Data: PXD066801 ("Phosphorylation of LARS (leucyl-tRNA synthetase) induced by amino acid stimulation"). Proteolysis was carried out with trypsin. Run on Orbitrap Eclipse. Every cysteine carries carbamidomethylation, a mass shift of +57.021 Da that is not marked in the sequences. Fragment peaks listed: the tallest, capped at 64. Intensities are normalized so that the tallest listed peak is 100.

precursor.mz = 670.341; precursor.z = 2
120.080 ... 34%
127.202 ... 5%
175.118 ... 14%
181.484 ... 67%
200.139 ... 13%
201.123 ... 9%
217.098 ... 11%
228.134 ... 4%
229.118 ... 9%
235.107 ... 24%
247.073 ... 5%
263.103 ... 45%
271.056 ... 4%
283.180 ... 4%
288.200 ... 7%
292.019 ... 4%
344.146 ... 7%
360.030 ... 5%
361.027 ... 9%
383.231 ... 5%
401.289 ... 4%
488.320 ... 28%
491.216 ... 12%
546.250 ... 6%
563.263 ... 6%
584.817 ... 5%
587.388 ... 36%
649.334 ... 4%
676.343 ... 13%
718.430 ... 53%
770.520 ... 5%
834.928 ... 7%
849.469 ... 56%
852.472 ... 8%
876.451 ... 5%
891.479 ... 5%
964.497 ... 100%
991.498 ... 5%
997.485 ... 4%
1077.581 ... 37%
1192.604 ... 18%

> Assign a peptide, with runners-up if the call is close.
FDIDMMVSLLR (99%)

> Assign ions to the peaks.
120.080 -> immonium F; 175.118 -> y1; 201.123 -> int(SL); 229.118 -> int(DI); 235.107 -> a2; 247.073 -> int(DM); 263.103 -> b2; 288.200 -> y2; 344.146 -> int(DID); 401.289 -> y3; 488.320 -> y4; 491.216 -> b4; 587.388 -> y5; 718.430 -> y6; 849.469 -> y7; 964.497 -> y8; 1077.581 -> y9; 1192.604 -> y10